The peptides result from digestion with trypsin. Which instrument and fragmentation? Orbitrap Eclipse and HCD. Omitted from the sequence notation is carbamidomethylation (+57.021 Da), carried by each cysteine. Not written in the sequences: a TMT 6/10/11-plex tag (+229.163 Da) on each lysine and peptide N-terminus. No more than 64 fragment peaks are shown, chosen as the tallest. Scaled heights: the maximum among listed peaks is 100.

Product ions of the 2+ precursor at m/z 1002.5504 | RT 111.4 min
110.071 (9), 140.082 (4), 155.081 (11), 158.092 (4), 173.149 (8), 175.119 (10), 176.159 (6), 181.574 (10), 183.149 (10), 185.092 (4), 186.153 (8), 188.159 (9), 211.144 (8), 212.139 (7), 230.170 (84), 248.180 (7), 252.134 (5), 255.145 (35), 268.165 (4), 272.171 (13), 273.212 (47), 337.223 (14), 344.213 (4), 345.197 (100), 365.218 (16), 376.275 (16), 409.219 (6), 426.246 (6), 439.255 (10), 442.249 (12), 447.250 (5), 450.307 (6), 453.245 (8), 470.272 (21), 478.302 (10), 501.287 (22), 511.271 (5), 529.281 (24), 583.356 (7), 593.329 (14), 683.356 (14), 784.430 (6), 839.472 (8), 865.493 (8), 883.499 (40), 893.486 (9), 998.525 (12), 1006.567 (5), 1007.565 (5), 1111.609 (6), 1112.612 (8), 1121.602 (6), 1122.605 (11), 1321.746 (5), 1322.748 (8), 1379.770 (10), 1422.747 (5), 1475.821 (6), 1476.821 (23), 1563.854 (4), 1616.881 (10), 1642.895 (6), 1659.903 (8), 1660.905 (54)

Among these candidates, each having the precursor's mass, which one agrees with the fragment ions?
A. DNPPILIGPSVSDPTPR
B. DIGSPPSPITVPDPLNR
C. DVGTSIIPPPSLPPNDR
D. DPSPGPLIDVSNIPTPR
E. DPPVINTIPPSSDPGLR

Candidate D. Ion matches (b and y): 5 for A, 3 for B, 4 for C, 18 for D and 5 for E.

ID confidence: 99%
Assigned peaks:
b1: 345.20
intact tag: 230.17
y8: 883.50
y2-NH3: 255.15
b3: 529.28
a3: 501.29
y4: 470.27
int(PGPL): 365.22
int(PGPLID): 593.33
b5: 683.36
y2: 272.17
y9: 998.53
b2: 442.25
int(PG): 155.08
int(PGPLI): 478.30
int(PL-CO): 183.15
y1: 175.12
int(PLID): 439.26
b7: 893.49
y16: 1659.90
y12 M+1: 1322.75
y10 M+1: 1112.61
y4-NH3: 453.25
y8-H2O: 865.49
int(PL): 211.14
y5: 583.36
b9: 1121.60
y10: 1111.61
y7: 784.43
y14: 1475.82
b3-H2O: 511.27
int(PGP): 252.13
y12: 1321.75
b8 M+1: 1007.57
b8: 1006.57
int(GPL): 268.17
int(PS): 185.09
y1-NH3: 158.09